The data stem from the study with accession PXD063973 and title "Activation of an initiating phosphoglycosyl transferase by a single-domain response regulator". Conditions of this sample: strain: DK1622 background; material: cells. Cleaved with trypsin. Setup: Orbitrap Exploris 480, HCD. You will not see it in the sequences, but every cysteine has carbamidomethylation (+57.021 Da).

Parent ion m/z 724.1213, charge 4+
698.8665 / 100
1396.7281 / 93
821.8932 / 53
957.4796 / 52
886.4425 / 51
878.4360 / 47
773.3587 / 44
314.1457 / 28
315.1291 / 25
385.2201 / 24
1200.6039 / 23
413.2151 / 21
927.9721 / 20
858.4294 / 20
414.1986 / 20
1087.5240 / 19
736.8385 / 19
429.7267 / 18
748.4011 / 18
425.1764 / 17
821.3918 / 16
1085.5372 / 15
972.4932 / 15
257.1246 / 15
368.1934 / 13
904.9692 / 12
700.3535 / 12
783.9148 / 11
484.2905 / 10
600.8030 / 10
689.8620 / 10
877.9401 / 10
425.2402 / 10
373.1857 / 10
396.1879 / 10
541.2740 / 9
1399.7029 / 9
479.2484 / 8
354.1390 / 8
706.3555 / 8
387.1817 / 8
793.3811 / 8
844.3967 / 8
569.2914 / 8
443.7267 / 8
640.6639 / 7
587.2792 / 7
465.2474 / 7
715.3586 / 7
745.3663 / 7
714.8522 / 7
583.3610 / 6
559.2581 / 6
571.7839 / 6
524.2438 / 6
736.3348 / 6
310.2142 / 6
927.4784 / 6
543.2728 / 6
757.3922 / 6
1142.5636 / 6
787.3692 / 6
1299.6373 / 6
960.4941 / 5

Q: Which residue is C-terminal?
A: K = lysine.

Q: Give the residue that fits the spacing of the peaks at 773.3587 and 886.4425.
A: The gap equals 113.0838 and corresponds to leucine or isoleucine (L/I), which has a residue mass of 113.0841.

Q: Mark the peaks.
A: y3 +HTK at 385.22; y4 +V at 484.29; y5 +V at 583.36; y8 +CTQ at 972.49; y9 +D at 1087.52; y10 +L at 1200.60; y10^2 at 600.80; y12 +PV at 1396.73; y12^2 at 698.87; y13^2 +V at 748.40; y14^2 +A at 783.91; y17^2 +GGQ at 904.97; b5 at 587.28; b6 +W at 773.36; b6^2 at 387.18; b7 +L at 886.44; b7^2 at 443.73; b8 +A at 957.48; b8^2 at 479.25; b9 +Q at 1085.54; b9^2 at 543.27; b10 +G at 1142.56; b10^2 at 571.78; y3-NH3 at 368.19; y12-H2O^2 at 689.86; y18-NH3^2 at 960.49; a6 at 745.37; int(AQG) at 257.12; int(PVL) at 310.21; int(AQGG) at 314.15; int(RES) at 373.19; int(PVLD) at 425.24

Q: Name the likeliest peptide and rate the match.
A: VDRESWLAQGGQAVPVLDCTQVVHTK, 0.99
Further peaks fit a co-eluting peptide: DAQVLGLSTDSEFVHHAWR, 3+, precursor 723.35. Ions: b3 at 315.13; b4 at 414.20; y4 at 569.29; y5 at 706.36